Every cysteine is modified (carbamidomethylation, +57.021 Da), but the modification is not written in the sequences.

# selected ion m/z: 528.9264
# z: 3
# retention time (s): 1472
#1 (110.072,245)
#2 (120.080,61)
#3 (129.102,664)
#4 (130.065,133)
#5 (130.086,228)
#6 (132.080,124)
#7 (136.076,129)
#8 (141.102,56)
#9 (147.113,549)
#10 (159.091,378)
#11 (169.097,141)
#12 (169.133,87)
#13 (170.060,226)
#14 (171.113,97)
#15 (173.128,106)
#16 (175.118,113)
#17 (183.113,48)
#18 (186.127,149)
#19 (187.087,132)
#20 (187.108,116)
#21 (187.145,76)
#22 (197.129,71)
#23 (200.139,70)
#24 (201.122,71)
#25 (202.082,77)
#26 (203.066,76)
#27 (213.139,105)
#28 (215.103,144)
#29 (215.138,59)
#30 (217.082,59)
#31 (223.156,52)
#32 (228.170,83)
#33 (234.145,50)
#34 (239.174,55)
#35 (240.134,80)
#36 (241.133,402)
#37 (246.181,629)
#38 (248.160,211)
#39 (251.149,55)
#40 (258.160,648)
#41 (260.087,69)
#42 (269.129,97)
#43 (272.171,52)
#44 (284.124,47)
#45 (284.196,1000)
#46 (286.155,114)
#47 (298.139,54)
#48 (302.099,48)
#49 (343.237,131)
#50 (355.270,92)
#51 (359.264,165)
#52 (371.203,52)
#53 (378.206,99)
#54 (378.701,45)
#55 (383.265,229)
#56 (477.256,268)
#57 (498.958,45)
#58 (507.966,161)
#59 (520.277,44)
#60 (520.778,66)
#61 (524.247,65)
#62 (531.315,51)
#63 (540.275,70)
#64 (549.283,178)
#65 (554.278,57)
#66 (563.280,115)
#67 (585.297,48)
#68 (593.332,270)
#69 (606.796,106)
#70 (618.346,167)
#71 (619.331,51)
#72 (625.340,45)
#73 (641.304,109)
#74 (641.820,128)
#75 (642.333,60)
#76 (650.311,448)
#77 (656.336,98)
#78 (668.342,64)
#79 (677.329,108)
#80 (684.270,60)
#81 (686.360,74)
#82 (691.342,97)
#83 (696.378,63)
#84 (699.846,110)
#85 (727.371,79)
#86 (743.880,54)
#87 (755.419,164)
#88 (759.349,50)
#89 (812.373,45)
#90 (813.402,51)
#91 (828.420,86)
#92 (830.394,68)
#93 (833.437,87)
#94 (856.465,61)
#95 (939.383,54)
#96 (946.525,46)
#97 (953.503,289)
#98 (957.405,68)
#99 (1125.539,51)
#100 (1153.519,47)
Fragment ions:
m/z 147.113: y1 +K
m/z 246.181: y2 +V
m/z 343.237: y3 +P
m/z 531.315: y5 +ST
m/z 618.346: y6 +S
m/z 378.206: y7²⁺ +H
m/z 953.503: y9 +PT
m/z 477.256: y9²⁺
m/z 549.283: y11²⁺ +GS
m/z 606.796: y12²⁺ +D
m/z 650.311: y13²⁺ +S
m/z 699.846: y14²⁺ +V
m/z 286.155: b2 +WV
m/z 129.102: y1-H2O
m/z 130.086: y1-NH3
m/z 228.170: y2-H2O
m/z 540.275: y11-H2O²⁺
m/z 641.304: y13-H2O²⁺
m/z 258.160: a2
m/z 260.087: internal SDG
m/z 110.072: imm(H)
m/z 159.091: imm(W)
Likeliest peptide: WVSDGSPTHSSTPVK
P(correct): 0.99
Other contenders: n/a
Modifications: none | Elemental formula: C69H105N19O24 | Explained intensity: 41% | Bonds covered: 11 of 14 | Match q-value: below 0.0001
Further peaks fit a co-eluting peptide: VDADPAAIHAHGNGLK (3+, m/z 529.28): b2 215.103, y6 625.340, y7 696.378, y8 833.437, y9 946.525

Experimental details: The sample comes from Nasonia vitripennis. Cleaved with trypsin. Recorded on Q Exactive HF.